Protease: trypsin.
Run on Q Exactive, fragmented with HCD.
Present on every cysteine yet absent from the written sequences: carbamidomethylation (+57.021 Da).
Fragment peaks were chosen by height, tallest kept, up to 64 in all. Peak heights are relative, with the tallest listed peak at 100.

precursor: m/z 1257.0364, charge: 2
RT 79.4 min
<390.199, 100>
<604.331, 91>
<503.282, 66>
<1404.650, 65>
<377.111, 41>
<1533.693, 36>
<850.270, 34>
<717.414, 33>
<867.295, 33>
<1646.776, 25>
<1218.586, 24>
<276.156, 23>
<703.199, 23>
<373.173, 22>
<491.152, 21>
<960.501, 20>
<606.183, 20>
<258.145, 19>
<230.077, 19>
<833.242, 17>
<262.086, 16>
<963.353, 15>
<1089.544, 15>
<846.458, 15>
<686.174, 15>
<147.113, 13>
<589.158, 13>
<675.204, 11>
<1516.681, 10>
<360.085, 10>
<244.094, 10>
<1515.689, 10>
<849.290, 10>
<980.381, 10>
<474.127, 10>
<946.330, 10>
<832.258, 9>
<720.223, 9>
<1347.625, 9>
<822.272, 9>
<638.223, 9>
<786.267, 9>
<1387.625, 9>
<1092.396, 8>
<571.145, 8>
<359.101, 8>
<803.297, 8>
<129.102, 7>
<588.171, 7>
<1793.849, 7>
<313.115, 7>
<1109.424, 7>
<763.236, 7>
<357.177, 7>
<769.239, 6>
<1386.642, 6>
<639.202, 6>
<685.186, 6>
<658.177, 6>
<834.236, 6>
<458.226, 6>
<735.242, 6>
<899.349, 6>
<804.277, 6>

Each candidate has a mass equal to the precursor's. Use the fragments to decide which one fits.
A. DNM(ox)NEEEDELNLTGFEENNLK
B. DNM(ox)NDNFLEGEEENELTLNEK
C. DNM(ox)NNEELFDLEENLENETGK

Option B. Number of matched b and y ions: 4 for A, 23 for B and 4 for C.

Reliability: very high, 99%
Identified fragments:
  390.199 y3+
  604.331 y5+
  503.282 y4+
  1404.650 y12+
  377.111 b3+
  1533.693 y13+
  850.270 b7-NH3+
  717.414 y6+
  867.295 b7+
  1646.776 y14+
  1218.586 y10+
  276.156 y2+
  703.199 b6-NH3+
  373.173 y3-NH3+
  491.152 b4+
  960.501 y8+
  606.183 b5+
  258.145 y2-H2O+
  230.077 b2+
  262.086 internal-NM(ox)
  963.353 b8-NH3+
  1089.544 y9+
  846.458 y7+
  147.113 y1+
  589.158 b5-NH3+
  1516.681 y13-H2O+ isotope
  360.085 b3-NH3+
  244.094 internal-EN
  1515.689 y13-H2O+
  849.290 b7-H2O+
  980.381 b8+
  474.127 b4-NH3+
  720.223 b6+
  1347.625 y11+
  1387.625 y12-NH3+
  1092.396 b9-NH3+
  359.101 b3-H2O+
  803.297 b7-CH4SO+
  129.102 y1-H2O+
  588.171 b5-H2O+
  1793.849 y15+
  313.115 b3-CH4SO+
  1109.424 b9+
  357.177 internal-NEL
  1386.642 y12-H2O+
  458.226 internal-NELT